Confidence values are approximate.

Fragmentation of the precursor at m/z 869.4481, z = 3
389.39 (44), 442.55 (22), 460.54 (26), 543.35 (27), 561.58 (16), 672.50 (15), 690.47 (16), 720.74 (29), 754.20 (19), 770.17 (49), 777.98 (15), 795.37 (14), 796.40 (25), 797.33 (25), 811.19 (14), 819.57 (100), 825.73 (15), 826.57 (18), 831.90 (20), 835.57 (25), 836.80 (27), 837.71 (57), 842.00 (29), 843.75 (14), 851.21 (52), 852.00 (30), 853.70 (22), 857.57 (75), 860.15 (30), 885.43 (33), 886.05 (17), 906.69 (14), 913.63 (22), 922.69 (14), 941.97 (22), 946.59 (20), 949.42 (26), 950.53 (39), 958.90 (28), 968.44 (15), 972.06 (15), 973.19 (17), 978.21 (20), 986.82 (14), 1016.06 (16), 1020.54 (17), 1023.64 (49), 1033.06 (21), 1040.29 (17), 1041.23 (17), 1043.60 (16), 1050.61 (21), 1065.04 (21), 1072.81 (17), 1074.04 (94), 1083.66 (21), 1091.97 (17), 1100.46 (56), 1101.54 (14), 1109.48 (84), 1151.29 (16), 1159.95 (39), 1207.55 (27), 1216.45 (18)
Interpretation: VDANADDQIAKDLAVVMFETATLR
Confidence: near certain
Competing matches: none
Elemental formula: C112H184N30O39S; Monoisotopic mass: 2605.3058 Da; Bonds covered: 6 of 23; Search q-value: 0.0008; Protein: Glucose-regulated protein 94 (GRP94, A5LGG7); Measured neutral mass: 2605.322 Da; Stretches of unproven order: D2-M17, T22-R24
Identified fragments:
m/z 389.39: y3
m/z 460.54: y4
m/z 561.58: y5
m/z 690.47: y6
m/z 837.71: y7
m/z 836.80: y23 3+
m/z 885.43: b17 2+
m/z 1023.64: b19 2+
m/z 1074.04: b20 2+
m/z 1109.48: b21 2+
m/z 442.55: y4-H2O

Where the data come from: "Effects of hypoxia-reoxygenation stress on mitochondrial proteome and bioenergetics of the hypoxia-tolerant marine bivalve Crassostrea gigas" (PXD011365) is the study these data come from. The sample is from Magallana gigas. Conditions of this sample: material: gill mitochondria. Proteins were proteolysed with trypsin. The peptide ions were fragmented by CID. MS2 resolution: low (0.5 m/z tolerance).